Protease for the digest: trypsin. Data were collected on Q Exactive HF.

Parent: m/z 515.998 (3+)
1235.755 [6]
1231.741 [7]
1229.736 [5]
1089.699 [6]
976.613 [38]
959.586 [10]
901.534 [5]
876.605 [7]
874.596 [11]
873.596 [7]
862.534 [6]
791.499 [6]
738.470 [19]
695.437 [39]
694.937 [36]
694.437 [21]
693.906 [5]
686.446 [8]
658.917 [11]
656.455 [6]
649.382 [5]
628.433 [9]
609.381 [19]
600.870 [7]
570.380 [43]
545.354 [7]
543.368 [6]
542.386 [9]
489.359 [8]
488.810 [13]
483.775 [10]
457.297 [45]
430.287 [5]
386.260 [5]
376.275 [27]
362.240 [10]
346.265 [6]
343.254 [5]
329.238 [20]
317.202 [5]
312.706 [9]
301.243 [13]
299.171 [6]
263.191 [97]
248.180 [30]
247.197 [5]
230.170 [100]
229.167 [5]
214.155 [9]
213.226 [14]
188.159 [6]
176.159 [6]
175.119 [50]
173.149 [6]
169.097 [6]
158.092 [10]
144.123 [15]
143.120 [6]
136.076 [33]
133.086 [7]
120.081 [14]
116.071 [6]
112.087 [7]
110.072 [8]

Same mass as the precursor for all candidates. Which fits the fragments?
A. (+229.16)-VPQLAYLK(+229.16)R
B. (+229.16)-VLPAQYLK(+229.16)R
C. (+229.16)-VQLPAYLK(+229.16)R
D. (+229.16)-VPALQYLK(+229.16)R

(+229.16)-VQLPAYLK(+229.16)R, labeled C. Matched ions (b and y): 6 for A, 6 for B, 12 for C and 6 for D.

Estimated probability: 0.99
Matched peaks: 230.170 is intact tag, 175.119 is y1, 457.297 is b2, 570.380 is b3, 976.613 is y6, 136.076 is immonium Y, 329.238 is b1, 738.470 is b5, 609.381 is y8++, 301.243 is a1, 488.810 is y6++, 959.586 is y6-NH3, 158.092 is y1-NH3, 628.433 is y3-NH3, 542.386 is a3, 686.446 is b8++, 112.087 is immonium R-NH3, 600.870 is y8-NH3++, 545.354 is y7++, 791.499 is y4-NH3, 1089.699 is y7, 862.534 is y5-NH3, 901.534 is b6